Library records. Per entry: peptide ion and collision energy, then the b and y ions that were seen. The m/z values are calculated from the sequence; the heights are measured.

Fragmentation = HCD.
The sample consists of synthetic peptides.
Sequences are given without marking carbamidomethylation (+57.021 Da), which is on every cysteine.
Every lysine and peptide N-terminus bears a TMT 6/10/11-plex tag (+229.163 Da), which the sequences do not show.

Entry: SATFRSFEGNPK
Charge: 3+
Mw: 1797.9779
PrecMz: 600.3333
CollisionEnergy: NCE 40
ions:
- [237.168, 13, "y2++"]
- [317.202, 23, "b1"]
- [376.276, 30, "y1"]
- [388.239, 16, "b2"]
- [396.732, 13, "b5++"]
- [440.248, 4, "b6++"]
- [473.328, 100, "y2"]
- [489.287, 35, "b3"]
- [513.782, 2, "b7++"]
- [578.303, 11, "b8++"]
- [582.322, 2, "y8++"]
- [587.371, 6, "y3"]
- [606.814, 5, "b9++"]
- [636.355, 16, "b4"]
- [644.393, 30, "y4"]
- [655.856, 3, "y9++"]
- [663.836, 18, "b10++"]
- [706.380, 5, "y10++"]
- [712.362, 4, "b11++"]
- [741.899, 5, "y11++"]
- [773.435, 11, "y5"]
- [792.457, 2, "b5"]
- [920.504, 7, "y6"]
- [1007.536, 12, "y7"]
- [1026.557, 1, "b7"]
- [1155.600, 4, "b8"]
- [1212.621, 6, "b9"]
- [1326.664, 15, "b10"]
- [1423.717, 1, "b11"]

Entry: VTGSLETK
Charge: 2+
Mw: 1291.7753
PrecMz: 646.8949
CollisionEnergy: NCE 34
ions:
- [329.239, 78, "b1"]
- [376.276, 31, "y1"]
- [430.286, 24, "b2"]
- [477.323, 47, "y2"]
- [487.308, 8, "b3"]
- [574.340, 17, "b4"]
- [606.366, 24, "y3"]
- [687.424, 20, "b5"]
- [719.450, 19, "y4"]
- [806.482, 9, "y5"]
- [816.466, 37, "b6"]
- [863.504, 38, "y6"]
- [917.514, 8, "b7"]
- [964.551, 100, "y7"]

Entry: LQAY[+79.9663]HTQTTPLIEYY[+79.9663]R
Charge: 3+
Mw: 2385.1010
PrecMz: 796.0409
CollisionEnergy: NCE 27
ions:
- [175.119, 7, "y1"]
- [343.254, 3, "b1"]
- [418.149, 5, "y2"]
- [461.723, 27, "b5++"]
- [512.247, 40, "b6++"]
- [517.241, 18, "y7++"]
- [542.350, 3, "b3"]
- [567.765, 16, "y8++"]
- [576.276, 52, "b7++"]
- [581.212, 15, "y3"]
- [618.289, 28, "y9++"]
- [626.800, 30, "b8++"]
- [677.324, 40, "b9++"]
- [710.255, 15, "y4"]
- [732.842, 2, "y11++"]
- [782.392, 28, "b11++"]
- [785.380, 14, "b4"]
- [801.372, 5, "y12++"]
- [823.339, 19, "y5"]
- [838.934, 10, "b12++"]
- [903.455, 10, "b13++"]
- [922.439, 16, "b5"]
- [936.423, 6, "y6"]
- [1033.475, 100, "y7"]
- [1134.523, 19, "y8"]
- [1235.571, 23, "y9"]
- [1353.640, 3, "b9"]
- [1464.677, 3, "y11"]

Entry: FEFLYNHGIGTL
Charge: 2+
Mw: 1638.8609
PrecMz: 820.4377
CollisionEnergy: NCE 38
ions:
- [132.102, 3, "y1"]
- [233.150, 6, "y2"]
- [377.239, 12, "b1"]
- [460.277, 2, "y5"]
- [506.281, 28, "b2"]
- [567.801, 5, "y10++"]
- [590.803, 45, "b7++"]
- [597.336, 12, "y6"]
- [619.314, 100, "b8++"]
- [653.350, 51, "b3"]
- [675.856, 9, "b9++"]
- [704.367, 9, "b10++"]
- [711.378, 2, "y7"]
- [754.890, 1, "b11++"]
- [766.434, 64, "b4"]
- [929.497, 41, "b5"]
- [1043.540, 68, "b6"]
- [1180.599, 2, "b7"]
- [1237.620, 1, "b8"]

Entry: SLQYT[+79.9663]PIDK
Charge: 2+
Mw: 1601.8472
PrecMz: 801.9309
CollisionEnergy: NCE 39
ions:
- [317.202, 37, "b1"]
- [376.276, 100, "y1"]
- [430.286, 29, "b2"]
- [491.303, 18, "y2"]
- [558.345, 50, "b3"]
- [604.387, 5, "y3"]
- [701.440, 59, "y4"]
- [721.408, 18, "b4"]
- [1112.559, 2, "b7"]

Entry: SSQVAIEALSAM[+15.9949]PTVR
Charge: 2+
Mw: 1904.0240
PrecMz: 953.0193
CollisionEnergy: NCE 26
ions:
- [175.119, 68, "y1"]
- [274.187, 11, "y2"]
- [317.202, 37, "b1"]
- [404.234, 26, "b2"]
- [472.288, 50, "y4"]
- [532.293, 76, "b3"]
- [619.323, 11, "y5"]
- [631.361, 100, "b4"]
- [690.360, 15, "y6"]
- [702.398, 83, "b5"]
- [815.482, 88, "b6"]
- [890.476, 29, "y8"]
- [961.514, 46, "y9"]
- [1015.562, 48, "b8"]
- [1090.556, 52, "y10"]
- [1128.646, 73, "b9"]
- [1203.640, 29, "y11"]
- [1215.678, 23, "b10"]
- [1274.677, 55, "y12"]
- [1286.715, 16, "b11"]
- [1373.746, 18, "y13"]
- [1433.751, 29, "b12"]
- [1588.836, 14, "y15"]

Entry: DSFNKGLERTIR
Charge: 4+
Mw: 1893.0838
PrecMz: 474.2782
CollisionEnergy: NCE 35
ions:
- [175.119, 65, "y1"]
- [273.180, 50, "y4++"]
- [288.203, 12, "y2"]
- [337.701, 4, "y5++"]
- [345.197, 25, "b1"]
- [389.251, 27, "y3"]
- [401.257, 6, "y8+++"]
- [422.754, 11, "y7++"]
- [432.229, 53, "b2"]
- [439.272, 4, "y9+++"]
- [488.295, 11, "y10+++"]
- [502.621, 23, "b9+++"]
- [517.305, 95, "y11+++"]
- [525.803, 27, "b5++"]
- [536.303, 21, "b10+++"]
- [554.314, 100, "b6++"]
- [573.998, 50, "b11+++"]
- [610.856, 19, "b7++"]
- [674.394, 3, "y5"]
- [675.377, 24, "b8++"]
- [693.341, 7, "b4"]

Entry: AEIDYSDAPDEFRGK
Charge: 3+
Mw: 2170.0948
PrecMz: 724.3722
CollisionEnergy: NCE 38
ions:
- [295.203, 2, "y3++"]
- [301.207, 18, "b1"]
- [368.737, 41, "y4++"]
- [376.276, 6, "y1"]
- [430.250, 36, "b2"]
- [433.258, 40, "y5++"]
- [490.772, 3, "y6++"]
- [539.298, 12, "y7++"]
- [543.334, 11, "b3"]
- [574.817, 100, "y8++"]
- [632.330, 2, "y9++"]
- [658.361, 44, "b4"]
- [675.846, 2, "y10++"]
- [736.467, 3, "y4"]
- [757.378, 16, "y11++"]
- [814.891, 4, "y12++"]
- [821.424, 7, "b5"]
- [865.509, 3, "y5"]
- [869.910, 1, "b13++"]
- [871.433, 4, "y13++"]
- [908.456, 3, "b6"]
- [935.955, 2, "y14++"]
- [1023.483, 25, "b7"]
- [1077.589, 4, "y7"]
- [1094.520, 5, "b8"]
- [1148.626, 3, "y8"]
- [1306.600, 2, "b10"]